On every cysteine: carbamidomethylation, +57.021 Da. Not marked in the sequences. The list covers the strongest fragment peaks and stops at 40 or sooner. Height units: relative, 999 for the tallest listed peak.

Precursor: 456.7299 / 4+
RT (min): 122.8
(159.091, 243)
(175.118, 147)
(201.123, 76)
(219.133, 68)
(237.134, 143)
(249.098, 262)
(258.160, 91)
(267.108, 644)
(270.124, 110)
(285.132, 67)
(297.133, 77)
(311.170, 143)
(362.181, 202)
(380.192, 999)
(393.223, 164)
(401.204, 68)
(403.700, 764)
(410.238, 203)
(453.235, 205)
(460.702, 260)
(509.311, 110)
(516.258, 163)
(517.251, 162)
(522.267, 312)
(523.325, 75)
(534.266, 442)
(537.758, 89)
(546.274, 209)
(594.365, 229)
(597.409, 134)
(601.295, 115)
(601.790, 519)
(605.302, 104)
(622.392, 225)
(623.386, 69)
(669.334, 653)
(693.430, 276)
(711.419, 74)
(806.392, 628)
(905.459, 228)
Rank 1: EHIPGAQWVHFEAFR - 0.99
PTMs: none | Molecular formula: C86H118N24O21 | Precursor error: +0.1 ppm | Explained intensity: 75% | Bond coverage: 11 of 14 | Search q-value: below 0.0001 | Residues the ladder does not order: E1-H2, P4-G5, A13-F14
Assignments:
159.091,Imm-W
175.118,y1
237.134,VH internal
249.098,b2-18
267.108,b2
285.132,HF internal
362.181,b3-18
380.192,b3
393.223,y3
403.700,y6^2
453.235,y7^2
516.258,b5-18
522.267,y4
534.266,b5
537.758,y8-17^2
546.274,y8^2
601.295,y9-18^2
601.790,y9-17^2
605.302,b6
669.334,y5
806.392,y6
905.459,y7

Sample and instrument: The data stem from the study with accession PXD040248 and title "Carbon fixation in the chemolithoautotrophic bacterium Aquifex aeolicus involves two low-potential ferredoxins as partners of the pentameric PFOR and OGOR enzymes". This sample is of Aquifex aeolicus origin. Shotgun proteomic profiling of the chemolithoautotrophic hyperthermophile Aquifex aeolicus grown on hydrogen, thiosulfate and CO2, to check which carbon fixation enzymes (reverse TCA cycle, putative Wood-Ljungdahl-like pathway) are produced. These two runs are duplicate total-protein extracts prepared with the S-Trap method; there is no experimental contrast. Experimental condition: strain: VF5; material: cells; medium: SME mineral medium with thiosulfate under H2/CO2; time: late exponential phase; extract: total protein extract (5% SDS), S-Trap digestion. Digested with trypsin. Spectra were recorded on Q Exactive using HCD fragmentation.